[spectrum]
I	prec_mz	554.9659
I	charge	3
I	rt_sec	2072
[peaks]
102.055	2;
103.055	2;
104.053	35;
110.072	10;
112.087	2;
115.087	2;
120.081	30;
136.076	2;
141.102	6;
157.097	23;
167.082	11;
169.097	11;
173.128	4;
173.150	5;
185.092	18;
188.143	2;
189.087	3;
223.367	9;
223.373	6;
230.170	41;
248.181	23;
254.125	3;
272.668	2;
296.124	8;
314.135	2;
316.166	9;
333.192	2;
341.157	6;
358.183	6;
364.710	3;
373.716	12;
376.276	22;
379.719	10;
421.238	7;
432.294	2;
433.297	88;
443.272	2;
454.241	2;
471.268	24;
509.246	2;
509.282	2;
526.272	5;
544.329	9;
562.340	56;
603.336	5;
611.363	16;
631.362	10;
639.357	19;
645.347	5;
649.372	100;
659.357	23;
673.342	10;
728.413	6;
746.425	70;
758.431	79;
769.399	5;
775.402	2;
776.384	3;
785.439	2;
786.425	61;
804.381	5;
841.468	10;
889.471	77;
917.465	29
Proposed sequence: ISNRPAFMPSEGK[TMT6plex]
Estimated probability: 99%
Other contenders: -
PTMs: a TMT 6/10/11-plex tag on K13; Calculated mass: 1661.8762 Da; Precursor mass error: -0.2 ppm; Bonds covered: 9 of 12; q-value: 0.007; Measured neutral mass: 1661.876 Da; Residues whose order the peaks leave open: S2-R4, P5-A6
Labelled peaks:
* 376.276 = y1
* 433.297 = y2
* 562.340 = y3
* 649.372 = y4
* 746.425 = y5
* 373.716 = y5^2
* 775.402 = y12^2
* 471.268 = b4
* 639.357 = b6
* 786.425 = b7
* 917.465 = b8
* 544.329 = y3-H2O
* 272.668 = y3-H2O^2
* 631.362 = y4-H2O
* 728.413 = y5-H2O
* 364.710 = y5-H2O^2
* 454.241 = b4-NH3
* 769.399 = b7-NH3
* 173.128 = a2
* 443.272 = a4
* 611.363 = a6
* 758.431 = a7
* 889.471 = a8
* 141.102 = int(PA-CO)
* 157.097 = int(PS-CO)
* 167.082 = int(PS-H2O)
* 169.097 = int(PA)
* 185.092 = int(PS)
* 296.124 = int(PSE-H2O)
* 314.135 = int(PSE)
* 316.166 = int(PAF)
* 358.183 = int(SNR)
* 102.055 = immonium E
* 104.053 = immonium M
* 112.087 = immonium R-NH3
* 120.081 = immonium F
* 230.170 = whole tag

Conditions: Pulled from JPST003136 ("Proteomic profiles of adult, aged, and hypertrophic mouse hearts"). The sample was sourced from Mus musculus. Left ventricles homogenized and sonicated, trypsin digested, TMT 10-plex labelled, high-pH reversed-phase fractionated; nanoLC on Easy-nLC, 120 min gradient, Q-Exactive HF DDA top 15. Experimental condition: strain: C57BL/6J; material: heart left ventricle. Digested with trypsin. Ions fragmented via HCD.